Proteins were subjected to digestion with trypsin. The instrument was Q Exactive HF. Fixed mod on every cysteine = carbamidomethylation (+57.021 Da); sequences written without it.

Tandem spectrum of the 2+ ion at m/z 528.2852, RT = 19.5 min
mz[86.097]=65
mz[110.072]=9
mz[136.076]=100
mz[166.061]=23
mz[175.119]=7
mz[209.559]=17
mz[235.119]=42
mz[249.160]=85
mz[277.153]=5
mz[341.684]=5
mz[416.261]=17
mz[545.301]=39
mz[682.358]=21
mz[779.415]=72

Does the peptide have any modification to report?
No, there is none to report.

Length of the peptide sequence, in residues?
8 residues long.

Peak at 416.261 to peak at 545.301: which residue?
The match is glutamate (E): gap 129.040, residue mass 129.043.

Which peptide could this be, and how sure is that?
YIPHELQR - confident

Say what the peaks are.
| m/z | ion |
|---|---|
| 175.119 | y1 |
| 416.261 | y3 |
| 545.301 | y4 |
| 682.358 | y5 |
| 341.684 | y5^2 |
| 779.415 | y6 |
| 277.153 | b2 |
| 249.160 | a2 |
| 235.119 | internal-PH |
| 86.097 | imm L/I |
| 110.072 | imm H |
| 136.076 | imm Y |

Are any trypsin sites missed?
No.